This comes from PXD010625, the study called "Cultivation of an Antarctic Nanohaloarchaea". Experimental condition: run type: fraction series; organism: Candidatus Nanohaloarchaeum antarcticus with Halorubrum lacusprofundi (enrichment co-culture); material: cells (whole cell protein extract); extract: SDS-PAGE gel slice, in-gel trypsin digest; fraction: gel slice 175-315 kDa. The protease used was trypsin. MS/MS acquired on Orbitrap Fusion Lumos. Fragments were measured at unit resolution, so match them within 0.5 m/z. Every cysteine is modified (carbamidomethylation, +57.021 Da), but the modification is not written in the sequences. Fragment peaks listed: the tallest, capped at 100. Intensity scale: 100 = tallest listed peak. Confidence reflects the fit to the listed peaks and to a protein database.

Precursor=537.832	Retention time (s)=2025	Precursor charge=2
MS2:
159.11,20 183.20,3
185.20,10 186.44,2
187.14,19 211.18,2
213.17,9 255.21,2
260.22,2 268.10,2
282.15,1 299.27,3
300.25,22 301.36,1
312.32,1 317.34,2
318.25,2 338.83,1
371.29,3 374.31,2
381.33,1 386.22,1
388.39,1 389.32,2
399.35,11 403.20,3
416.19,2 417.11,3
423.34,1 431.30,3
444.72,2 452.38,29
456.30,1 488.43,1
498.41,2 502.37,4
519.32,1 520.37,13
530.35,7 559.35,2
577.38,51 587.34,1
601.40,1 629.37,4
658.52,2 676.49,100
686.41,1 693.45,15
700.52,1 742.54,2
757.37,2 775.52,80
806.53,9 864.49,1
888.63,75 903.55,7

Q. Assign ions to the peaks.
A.
260.22 y(2) +LK
520.37 y(4) +PY
577.38 y(5) +G
676.49 y(6) +V
775.52 y(7) +V
888.63 y(8) +I
187.14 b(2) +SV
300.25 b(3) +I
399.35 b(4) +V
502.37 y(4)-H2O
559.35 y(5)-H2O
159.11 a(2)
371.29 a(4)

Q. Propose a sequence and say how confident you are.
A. SVIVVGPYLK
Conf.: 99%

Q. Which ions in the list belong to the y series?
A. y2, y4, y5, y6, y7 and y8.